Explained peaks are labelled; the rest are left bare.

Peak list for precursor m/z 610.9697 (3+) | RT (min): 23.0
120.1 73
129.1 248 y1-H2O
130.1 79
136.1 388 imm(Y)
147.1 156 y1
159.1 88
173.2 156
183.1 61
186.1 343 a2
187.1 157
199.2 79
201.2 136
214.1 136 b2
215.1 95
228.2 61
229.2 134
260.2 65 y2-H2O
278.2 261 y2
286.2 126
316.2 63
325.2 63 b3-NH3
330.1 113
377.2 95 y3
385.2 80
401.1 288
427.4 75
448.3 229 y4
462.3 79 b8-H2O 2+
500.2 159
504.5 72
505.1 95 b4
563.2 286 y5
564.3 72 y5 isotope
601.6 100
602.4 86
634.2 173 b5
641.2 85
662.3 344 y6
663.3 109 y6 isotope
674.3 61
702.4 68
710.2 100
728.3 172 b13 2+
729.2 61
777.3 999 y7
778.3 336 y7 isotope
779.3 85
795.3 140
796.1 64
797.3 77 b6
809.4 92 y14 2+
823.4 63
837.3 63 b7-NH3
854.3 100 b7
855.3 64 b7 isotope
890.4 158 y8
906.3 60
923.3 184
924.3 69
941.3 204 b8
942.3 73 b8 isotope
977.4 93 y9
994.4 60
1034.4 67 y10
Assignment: NVKYEYGSIDVDAVMK
Posterior probability: 99%
Other possibilities: none in contention
Elemental formula: C81H127N19O27S; Cleavages seen: 13 of 15; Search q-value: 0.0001; From protein: Integrator complex subunit 9 (IntS9, Q95TS5); Stretches of unproven order: N1-V2, K3-Y4

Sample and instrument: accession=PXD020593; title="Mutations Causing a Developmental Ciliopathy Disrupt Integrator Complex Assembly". The study covers Drosophila melanogaster and Homo sapiens. The sample: strain: S2. The peptides result from digestion with trypsin. What were the spectra measured on? Orbitrap Fusion. Fragment tolerance: 0.5 m/z.